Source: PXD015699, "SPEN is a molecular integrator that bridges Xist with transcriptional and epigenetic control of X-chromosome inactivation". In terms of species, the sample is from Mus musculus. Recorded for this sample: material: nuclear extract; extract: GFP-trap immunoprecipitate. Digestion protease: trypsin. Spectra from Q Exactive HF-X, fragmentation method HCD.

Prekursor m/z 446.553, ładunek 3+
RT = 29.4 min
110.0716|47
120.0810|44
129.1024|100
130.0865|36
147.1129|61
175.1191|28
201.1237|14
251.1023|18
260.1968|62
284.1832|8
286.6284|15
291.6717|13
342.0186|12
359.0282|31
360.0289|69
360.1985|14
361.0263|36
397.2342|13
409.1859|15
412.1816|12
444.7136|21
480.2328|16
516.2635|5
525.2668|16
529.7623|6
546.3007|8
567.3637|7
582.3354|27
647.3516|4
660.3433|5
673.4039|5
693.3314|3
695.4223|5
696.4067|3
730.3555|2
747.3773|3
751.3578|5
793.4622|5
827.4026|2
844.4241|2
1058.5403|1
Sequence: FSTGTPSNSVNAR
Match probability: 90%
Formula: C55H88N18O21; Calculated monoisotopic mass: 1336.6371 Da; Intensity explained: 14%; Bonds covered: 6 of 12; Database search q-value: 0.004; Species: Mus musculus; Neutral mass: 1336.637 Da; Order taken from the database: F1-T5, S9-V10, N11-A12
Fragment annotation: imm. F (120.0810), y1 (175.1191), y3 (360.1985), y5 (546.3007), y6 (660.3433), y7-NH3 (730.3555), y7 (747.3773), y8-NH3 (827.4026), y8 (844.4241)